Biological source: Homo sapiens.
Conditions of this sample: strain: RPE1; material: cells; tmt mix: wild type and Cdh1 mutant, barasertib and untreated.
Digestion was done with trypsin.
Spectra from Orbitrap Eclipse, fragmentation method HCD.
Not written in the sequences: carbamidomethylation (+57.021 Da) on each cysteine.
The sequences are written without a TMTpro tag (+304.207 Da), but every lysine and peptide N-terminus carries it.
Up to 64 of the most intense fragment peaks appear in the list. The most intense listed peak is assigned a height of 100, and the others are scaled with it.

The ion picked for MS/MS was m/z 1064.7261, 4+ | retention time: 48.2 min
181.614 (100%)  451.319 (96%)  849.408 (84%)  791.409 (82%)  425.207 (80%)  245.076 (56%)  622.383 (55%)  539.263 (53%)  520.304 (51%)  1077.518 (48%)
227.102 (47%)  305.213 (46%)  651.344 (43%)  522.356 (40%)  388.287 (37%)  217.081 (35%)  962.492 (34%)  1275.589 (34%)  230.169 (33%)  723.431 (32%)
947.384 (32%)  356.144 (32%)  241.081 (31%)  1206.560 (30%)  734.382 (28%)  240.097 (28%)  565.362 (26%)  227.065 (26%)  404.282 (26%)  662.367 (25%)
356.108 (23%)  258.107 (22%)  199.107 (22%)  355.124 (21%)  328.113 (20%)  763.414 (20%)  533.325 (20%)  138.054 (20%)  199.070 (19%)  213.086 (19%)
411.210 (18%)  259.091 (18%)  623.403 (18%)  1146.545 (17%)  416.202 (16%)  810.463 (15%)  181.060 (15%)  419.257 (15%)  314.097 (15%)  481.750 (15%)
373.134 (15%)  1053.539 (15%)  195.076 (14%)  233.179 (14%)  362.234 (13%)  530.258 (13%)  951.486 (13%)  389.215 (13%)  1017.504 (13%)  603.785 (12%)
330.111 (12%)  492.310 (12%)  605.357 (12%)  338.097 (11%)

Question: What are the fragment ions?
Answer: {"451.319": "y1 +K", "565.362": "y2 +N", "622.383": "y3 +G", "723.431": "y4 +T", "810.463": "y5 +S", "1053.539": "y7 +EN", "951.486": "y12²⁺", "362.234": "b1 +G", "419.257": "b2 +G", "520.304": "b3 +T", "651.344": "b4 +M", "947.384": "b6 +T[Phospho]D", "605.357": "y3-NH3", "734.382": "b5-H3PO4", "849.408": "b6-H3PO4", "962.492": "b7-H3PO4", "1077.518": "b8-H3PO4", "1206.560": "b9-H3PO4", "492.310": "a3", "355.124": "internal DEQ-H2O", "373.134": "internal DEQ", "305.213": "whole tag"}

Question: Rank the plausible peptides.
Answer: GGTMT[Phospho]DLDEQEDESMETTGKDEDENSTGNK 99%

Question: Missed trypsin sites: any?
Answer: 1, after K20.

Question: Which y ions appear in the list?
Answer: y1, y2, y3, y4, y5, y7 and y12.

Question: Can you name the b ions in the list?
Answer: b1, b2, b3, b4 and b6.

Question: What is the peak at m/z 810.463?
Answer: It is y5 at m/z 810.463: the last 5 residues (STGNK), charge 1+.